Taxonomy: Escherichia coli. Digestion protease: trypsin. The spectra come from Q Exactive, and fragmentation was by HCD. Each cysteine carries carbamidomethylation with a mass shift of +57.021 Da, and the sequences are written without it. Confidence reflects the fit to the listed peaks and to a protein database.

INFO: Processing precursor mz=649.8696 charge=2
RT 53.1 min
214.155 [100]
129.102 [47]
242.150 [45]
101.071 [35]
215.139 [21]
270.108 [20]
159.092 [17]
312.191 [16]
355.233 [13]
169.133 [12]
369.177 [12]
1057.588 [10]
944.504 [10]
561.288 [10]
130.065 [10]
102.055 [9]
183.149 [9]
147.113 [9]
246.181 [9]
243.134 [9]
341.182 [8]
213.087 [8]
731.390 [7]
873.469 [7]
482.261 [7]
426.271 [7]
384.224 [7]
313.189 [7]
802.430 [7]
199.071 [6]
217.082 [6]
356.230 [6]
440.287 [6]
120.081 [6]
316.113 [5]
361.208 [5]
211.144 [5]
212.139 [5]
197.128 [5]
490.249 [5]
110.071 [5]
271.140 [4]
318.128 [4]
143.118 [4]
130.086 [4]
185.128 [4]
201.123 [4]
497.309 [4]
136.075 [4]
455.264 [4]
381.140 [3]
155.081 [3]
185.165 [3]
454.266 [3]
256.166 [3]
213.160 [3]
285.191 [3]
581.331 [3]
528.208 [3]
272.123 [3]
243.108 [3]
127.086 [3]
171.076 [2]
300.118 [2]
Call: QLIAEAEGRRR (0.75)
Precursor neutral mass: 1297.725 Da
Peak identities:
214.155: a2
242.150: b2
101.071: a1
355.233: b3
1057.588: y9
944.504: y8
102.055: imm E
873.469: y7
426.271: b4
272.123: internal AEA